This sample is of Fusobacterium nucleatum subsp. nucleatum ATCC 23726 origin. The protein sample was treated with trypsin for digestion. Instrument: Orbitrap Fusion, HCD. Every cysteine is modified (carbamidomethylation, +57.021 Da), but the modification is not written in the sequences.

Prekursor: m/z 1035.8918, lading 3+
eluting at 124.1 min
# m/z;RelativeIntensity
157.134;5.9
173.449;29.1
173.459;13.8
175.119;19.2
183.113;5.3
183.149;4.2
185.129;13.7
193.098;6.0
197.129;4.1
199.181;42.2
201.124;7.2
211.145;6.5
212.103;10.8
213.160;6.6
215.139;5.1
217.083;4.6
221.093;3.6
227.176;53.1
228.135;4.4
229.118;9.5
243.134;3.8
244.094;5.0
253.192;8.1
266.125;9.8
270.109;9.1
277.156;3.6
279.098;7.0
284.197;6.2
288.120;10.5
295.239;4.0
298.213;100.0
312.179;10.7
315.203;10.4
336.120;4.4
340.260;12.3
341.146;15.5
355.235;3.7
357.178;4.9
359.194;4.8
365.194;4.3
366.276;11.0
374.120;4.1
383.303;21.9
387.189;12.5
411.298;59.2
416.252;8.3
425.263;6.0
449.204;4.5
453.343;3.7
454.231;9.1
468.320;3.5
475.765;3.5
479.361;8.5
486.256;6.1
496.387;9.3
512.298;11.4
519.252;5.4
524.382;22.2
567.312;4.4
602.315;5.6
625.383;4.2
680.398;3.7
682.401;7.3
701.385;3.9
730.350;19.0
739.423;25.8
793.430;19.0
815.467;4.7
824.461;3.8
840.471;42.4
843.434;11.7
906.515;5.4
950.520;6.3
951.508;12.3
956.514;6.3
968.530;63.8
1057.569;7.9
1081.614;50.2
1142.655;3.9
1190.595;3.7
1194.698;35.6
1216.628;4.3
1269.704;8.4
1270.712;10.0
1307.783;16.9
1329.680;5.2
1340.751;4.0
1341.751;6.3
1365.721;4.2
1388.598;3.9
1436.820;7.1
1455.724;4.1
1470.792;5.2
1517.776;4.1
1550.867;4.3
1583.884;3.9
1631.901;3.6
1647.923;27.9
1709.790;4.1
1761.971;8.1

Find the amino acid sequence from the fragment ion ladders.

In neutral form, the 3+ precursor at m/z 1035.8918 has a mass of 3104.654 Da.

The y-ion series, read from the C-terminus, with a start of 19.018 (water plus a proton):
y1 175.119: +156.101 = R
y2 312.179: +137.060 = H
y3 425.263: +113.084 = L/I
y4 512.298: +87.035 = S
y5 625.383: +113.085 = L/I
y6 682.401: +57.018 = G
y7 739.423: +57.022 = G
y8 840.471: +101.048 = T
y9 968.530: +128.059 = Q
y10 1081.614: +113.084 = L/I
y11 1194.698: +113.084 = L/I
y12 1307.783: +113.085 = L/I
y13 1436.820: +129.037 = E
y14 1550.867: +114.047 = N
y15 1647.923: +97.056 = P
y16 1761.971: +114.048 = N
The whole peptide (MH+) lies 1343.69 above the last y ion, matching an unassigned stretch

Stepping through the b ions from the N-terminus, beginning from a proton (1.007):
b2 227.176: +226.169 = maybe L/I + L/I
b3 298.213: +71.037 = A
b4 411.298: +113.085 = L/I
b5 524.382: +113.084 = L/I

The complement of y 1761.971 lies 820.32 from b 524.382: an unassigned stretch

Reading, N- to C-terminus: <226.169>ALL<820.32>NPNELLLQTGGLSLHR (unresolved stretches are given as masses). Each L may be isoleucine.

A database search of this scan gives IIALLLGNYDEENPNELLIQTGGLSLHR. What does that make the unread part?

226.169: II, 226.168 by calculation
820.32: LGNYDEE, 820.324 by calculation
The peptide's calculated mass is 3104.651 Da.

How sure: confident, 99%
Interpreted peaks: b3 298.213 | y9 968.530 | b4 411.298 | b2 227.176 | y10 1081.614 | y8 840.471 | a2 199.181 | y11 1194.698 | y15 1647.923 | y7 739.423 | b5 524.382 | a4 383.303 | y1 175.119 | y12 1307.783 | int ENP 341.146 | int IA 185.129 | int LLL 340.260 | y9-NH3 951.508 | y4 512.298 | int NP 212.103 | y2 312.179 | a5 496.387 | int PNEL 454.231 | y16 1761.971 | y6 682.401 | int LS 201.124 | y13 1436.820 | int YD 279.098 | y9-H2O 950.520 | int LLG 284.197 | y3 425.263 | int IA-CO 157.134 | int LS-H2O 183.113 | int EL-CO 215.139 | int EN 244.094 | int NEL 357.178 | y15-H2O++ 815.467 | int GGL 228.135 | int PNELL 567.312 | y14 1550.867 | y5 625.383 | int DEE 374.120 | y15++ 824.461 | int EL 243.134 | int PNELLI 680.398 | int LIQ 355.235 | int LLIQ 468.320 | y9-H2O++ 475.765